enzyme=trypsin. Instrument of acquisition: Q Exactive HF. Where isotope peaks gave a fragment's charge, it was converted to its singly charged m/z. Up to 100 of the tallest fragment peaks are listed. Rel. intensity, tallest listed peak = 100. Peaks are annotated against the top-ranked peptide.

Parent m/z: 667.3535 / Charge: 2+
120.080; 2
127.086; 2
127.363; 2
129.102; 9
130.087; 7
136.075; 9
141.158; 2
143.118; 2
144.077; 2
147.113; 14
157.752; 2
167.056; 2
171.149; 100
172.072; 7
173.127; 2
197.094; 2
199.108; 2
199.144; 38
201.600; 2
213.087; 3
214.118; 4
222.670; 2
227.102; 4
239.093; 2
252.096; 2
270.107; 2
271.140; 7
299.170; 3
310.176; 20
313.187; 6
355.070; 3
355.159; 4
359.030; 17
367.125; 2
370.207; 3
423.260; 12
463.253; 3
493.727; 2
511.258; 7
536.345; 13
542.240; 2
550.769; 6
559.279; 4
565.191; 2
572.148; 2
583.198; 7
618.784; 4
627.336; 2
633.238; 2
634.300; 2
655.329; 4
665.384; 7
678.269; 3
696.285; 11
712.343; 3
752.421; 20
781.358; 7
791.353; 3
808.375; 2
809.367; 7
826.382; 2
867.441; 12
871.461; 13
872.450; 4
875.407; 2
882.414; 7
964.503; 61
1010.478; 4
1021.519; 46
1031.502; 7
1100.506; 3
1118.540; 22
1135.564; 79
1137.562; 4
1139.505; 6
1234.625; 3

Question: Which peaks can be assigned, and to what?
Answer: 147.113 -> y1 | 310.176 -> y2 | 423.260 -> y3 | 536.345 -> y4 | 665.384 -> y5 | 752.421 -> y6 | 867.441 -> y7 | 964.503 -> y8 | 1021.519 -> y9 | 511.258 -> y9++ | 1135.564 -> y10 | 1234.625 -> y11 | 199.144 -> b2 | 313.187 -> b3 | 370.207 -> b4 | 129.102 -> y1-H2O | 130.087 -> y1-NH3 | 1118.540 -> y10-NH3 | 559.279 -> y10-H2O++ | 171.149 -> a2 | 144.077 -> internal NG-CO | 172.072 -> internal NG | 213.087 -> internal PD | 214.118 -> internal VN | 270.107 -> internal GPD | 271.140 -> internal VNG | 655.329 -> internal PDSELL | 136.075 -> Imm-Y

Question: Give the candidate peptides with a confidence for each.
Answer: VVNGPDSELLYK
Est. probability: 99%

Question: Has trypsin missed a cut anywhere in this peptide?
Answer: It has none.

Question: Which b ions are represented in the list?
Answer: b2, b3 and b4.

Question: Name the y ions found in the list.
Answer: y1, y2, y3, y4, y5, y6, y7, y8, y9, y10 and y11.